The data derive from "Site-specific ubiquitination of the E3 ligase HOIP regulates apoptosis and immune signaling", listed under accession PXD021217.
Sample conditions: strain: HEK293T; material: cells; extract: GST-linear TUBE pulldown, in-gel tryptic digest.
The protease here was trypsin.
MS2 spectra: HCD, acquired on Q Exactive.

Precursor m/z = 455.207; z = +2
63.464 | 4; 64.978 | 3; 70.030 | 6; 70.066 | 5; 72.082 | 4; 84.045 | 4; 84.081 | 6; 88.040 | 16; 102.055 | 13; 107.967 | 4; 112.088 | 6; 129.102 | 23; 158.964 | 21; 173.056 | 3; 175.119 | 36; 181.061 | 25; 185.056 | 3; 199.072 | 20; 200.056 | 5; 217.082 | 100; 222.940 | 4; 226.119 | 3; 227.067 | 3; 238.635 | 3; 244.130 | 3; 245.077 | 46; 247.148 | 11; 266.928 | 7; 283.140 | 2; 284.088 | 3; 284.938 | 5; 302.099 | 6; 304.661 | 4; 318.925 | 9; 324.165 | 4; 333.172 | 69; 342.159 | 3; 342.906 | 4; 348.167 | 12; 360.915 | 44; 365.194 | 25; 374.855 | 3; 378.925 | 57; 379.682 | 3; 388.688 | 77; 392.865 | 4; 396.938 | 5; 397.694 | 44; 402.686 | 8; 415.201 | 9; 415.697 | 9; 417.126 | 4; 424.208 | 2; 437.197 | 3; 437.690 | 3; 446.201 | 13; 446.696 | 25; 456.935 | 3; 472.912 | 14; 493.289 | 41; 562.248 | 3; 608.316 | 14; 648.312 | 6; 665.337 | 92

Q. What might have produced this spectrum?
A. DEGDKW[Trp->Kynurenin]R - 90%

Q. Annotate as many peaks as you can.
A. 175.119: y1 | 365.194: y2 | 493.289: y3 | 608.316: y4 | 304.661: y4^2+ | 665.337: y5 | 333.172: y5^2+ | 397.694: y6^2+ | 245.077: b2 | 302.099: b3 | 417.126: b4 | 348.167: y2-NH3 | 648.312: y5-NH3 | 324.165: y5-H2O^2+ | 388.688: y6-H2O^2+ | 227.067: b2-H2O | 284.088: b3-H2O | 88.040: a1 | 217.082: a2 | 446.201: parent-H2O^2+ | 446.696: parent-NH3^2+ | 173.056: internal GD | 244.130: internal DK | 84.045: E-H2O immonium | 84.081: K-NH3 immonium | 102.055: E immonium | 112.088: R-NH3 immonium